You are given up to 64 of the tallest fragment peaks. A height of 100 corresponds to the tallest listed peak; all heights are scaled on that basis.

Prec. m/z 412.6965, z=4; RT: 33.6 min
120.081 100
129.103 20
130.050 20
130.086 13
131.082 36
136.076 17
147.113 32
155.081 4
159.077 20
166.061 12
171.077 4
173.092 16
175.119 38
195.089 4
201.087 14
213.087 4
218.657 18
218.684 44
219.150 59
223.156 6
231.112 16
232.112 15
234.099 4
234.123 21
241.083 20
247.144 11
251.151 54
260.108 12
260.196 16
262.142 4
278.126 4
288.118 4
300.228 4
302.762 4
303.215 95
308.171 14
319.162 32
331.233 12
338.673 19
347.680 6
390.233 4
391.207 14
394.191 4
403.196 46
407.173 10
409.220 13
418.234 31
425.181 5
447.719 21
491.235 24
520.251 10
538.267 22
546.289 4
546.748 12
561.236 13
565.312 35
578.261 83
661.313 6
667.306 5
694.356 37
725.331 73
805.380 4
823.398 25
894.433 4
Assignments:
175.119,y1+ +R
303.215,y2+ +K
565.312,y4+ +FD
694.356,y5+ +E
347.680,y5++
823.398,y6+ +E
894.433,y7+ +A
447.719,y7++
491.235,y8++ +S
251.151,b2+ +LH
308.171,b3+ +G
409.220,b4+ +T
538.267,b5+ +E
667.306,b6+ +E
338.673,y5-H2O++
805.380,y6-H2O+
403.196,y6-H2O++
546.748,y9-H2O++
391.207,b4-H2O+
520.251,b5-H2O+
223.156,a2+
131.082,GT-CO internal
159.077,GT internal
173.092,AE-CO internal
195.089,HG internal
201.087,AE internal
288.118,GTE internal
425.181,HGTE internal
120.081,immonium F
Best match: LHGTEESAEEFDKR (confident)
Monoisotopic mass: 1646.7536 Da
Precursor mass error: +2.0 ppm
Matched intensity: 52%
Cleavages seen: 11 of 13
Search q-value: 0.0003
Protein match: Cytochrome c oxidase subunit 5A, mitochondrial (COX5A, Q94514)
Position in protein: 30-43
Protein's organism: Drosophila melanogaster
Observed mass: 1646.757 Da
Residues the ladder does not order: L1-H2, F11-D12

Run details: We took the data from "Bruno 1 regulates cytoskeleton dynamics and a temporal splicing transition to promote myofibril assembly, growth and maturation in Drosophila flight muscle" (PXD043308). The sample is from Drosophila melanogaster. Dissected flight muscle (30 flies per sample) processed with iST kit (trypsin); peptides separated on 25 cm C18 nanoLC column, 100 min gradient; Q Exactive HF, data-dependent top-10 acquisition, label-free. Recorded for this sample: material: flight muscle. Proteins were proteolysed with trypsin. The measurements used Q Exactive HF as the mass spectrometer and HCD for fragmentation.